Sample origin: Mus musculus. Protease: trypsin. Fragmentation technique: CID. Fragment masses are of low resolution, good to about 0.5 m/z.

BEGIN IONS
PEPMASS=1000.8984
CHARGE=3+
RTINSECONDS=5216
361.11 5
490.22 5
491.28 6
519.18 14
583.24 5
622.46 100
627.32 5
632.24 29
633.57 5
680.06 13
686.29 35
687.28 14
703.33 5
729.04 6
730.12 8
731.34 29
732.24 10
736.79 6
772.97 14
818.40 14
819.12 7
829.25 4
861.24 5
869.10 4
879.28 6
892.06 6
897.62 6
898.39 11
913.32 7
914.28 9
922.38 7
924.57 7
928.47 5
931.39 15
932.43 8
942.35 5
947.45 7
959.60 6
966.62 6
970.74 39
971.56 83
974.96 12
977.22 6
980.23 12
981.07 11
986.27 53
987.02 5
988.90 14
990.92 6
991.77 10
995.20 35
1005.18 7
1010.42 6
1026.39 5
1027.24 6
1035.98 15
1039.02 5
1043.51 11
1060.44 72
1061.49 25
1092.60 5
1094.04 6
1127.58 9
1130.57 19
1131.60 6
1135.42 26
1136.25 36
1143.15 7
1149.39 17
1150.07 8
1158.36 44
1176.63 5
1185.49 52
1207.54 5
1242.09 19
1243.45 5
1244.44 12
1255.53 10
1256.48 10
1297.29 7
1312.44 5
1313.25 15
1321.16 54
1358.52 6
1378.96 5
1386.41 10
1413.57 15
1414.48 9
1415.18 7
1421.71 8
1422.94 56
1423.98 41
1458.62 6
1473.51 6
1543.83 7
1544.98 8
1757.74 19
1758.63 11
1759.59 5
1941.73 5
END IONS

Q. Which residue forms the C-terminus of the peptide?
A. The residue is arginine (R).

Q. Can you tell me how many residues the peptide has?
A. Its length is 24 residues.

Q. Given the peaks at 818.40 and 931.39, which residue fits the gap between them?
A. The gap equals 112.99 and corresponds to leucine or isoleucine (L/I), which has a residue mass of 113.08.

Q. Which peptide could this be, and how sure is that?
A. [+229.1629]-MGTLVSLEPSNVANDISK[+229.1629]PVLTTR
Confidence in the match: confident
Alternatives: none

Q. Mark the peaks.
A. [(622.46, "y9^2"), (1060.44, "b8"), (1321.16, "y23^2"), (1185.49, "y20^2"), (1158.36, "b18^2"), (970.74, "y16^2 or b17-H2O^2"), (686.29, "y6"), (731.34, "b5"), (632.24, "b4"), (1135.42, "y19^2"), (1061.49, "b8 M+1"), (1757.74, "b15"), (1130.57, "y8"), (1242.09, "y21^2"), (931.39, "b7"), (1035.98, "y17^2"), (1413.57, "b23^2"), (687.28, "y6 M+1"), (519.18, "b3"), (818.40, "b6"), (680.06, "y10^2 or b11^2"), (1244.44, "b10"), (1043.51, "y7"), (1758.63, "b15 M+1"), (732.24, "b5 M+1"), (932.43, "b7 M+1"), (1544.98, "y12 M+1"), (1543.83, "y12"), (922.38, "y15^2"), (1131.60, "y8 M+1"), (1358.52, "b11"), (736.79, "y11^2"), (703.33, "a5"), (490.22, "y4"), (361.11, "b1")]

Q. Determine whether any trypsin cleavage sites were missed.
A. Count: 0.

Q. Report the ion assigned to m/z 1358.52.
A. For m/z 1358.52, the assignment is b11: the first 11 residues (MGTLVSLEPSN), charge 1+.

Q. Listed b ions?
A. b1, b3, b4, b5, b6, b7, b8, b10, b11, b15, b18 and b23.

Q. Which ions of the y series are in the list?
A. y4, y6, y7, y8, y9, y11, y12, y15, y17, y19, y20, y21 and y23.